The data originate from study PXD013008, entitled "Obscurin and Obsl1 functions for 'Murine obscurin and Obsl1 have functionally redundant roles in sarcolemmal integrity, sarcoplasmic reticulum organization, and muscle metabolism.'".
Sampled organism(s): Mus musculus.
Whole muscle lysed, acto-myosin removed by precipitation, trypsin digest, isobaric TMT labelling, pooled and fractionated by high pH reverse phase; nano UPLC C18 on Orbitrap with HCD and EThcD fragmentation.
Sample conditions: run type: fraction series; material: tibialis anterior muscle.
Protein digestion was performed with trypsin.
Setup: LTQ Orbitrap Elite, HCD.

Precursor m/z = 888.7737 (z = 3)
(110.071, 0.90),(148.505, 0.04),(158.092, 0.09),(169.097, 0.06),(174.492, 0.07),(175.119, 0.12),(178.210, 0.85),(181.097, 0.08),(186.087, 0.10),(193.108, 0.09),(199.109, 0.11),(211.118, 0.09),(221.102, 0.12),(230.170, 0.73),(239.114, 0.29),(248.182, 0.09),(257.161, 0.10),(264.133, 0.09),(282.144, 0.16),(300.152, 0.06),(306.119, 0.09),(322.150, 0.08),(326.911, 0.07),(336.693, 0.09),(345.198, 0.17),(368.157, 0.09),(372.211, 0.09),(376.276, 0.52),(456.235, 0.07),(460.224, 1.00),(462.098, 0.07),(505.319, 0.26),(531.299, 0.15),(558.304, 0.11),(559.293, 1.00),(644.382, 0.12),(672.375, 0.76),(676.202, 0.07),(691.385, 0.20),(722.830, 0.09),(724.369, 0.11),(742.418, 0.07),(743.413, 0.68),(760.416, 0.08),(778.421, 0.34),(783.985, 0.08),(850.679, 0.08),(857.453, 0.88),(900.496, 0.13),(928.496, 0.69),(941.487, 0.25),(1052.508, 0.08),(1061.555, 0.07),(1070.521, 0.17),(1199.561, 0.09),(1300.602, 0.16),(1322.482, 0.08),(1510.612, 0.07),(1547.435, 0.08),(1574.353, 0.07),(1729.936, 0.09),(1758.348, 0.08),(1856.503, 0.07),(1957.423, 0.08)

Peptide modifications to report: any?
Yes, specifically a TMT 6/10/11-plex tag on the N-terminus and a TMT 6/10/11-plex tag on K20.

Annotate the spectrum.
immonium H at 110.071; internal AN-CO at 158.092; internal AP at 169.097; internal PT-H2O at 181.097; internal AN at 186.087; internal PT at 199.109; internal TH-CO at 211.118; internal TH-H2O at 221.102; tag ion at 230.170; internal TH at 239.114; b1 at 345.198; internal HTE at 368.157; y1 at 376.276; b2 at 460.224; y2 at 505.319; a3 at 531.299; b3 at 559.293; a4 at 644.382; b4 at 672.375; y4 at 691.385; b12-H2O++ at 724.369; b5 at 743.413; y5 at 778.421; b6 at 857.453; a7 at 900.496; b7 at 928.496; y6 at 941.487; y7-H2O at 1052.508; y7 at 1070.521; y8 at 1199.561; y9 at 1300.602

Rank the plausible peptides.
(+229.16)-DDVIANAPTTHTEEYSGEEK(+229.16) 0.99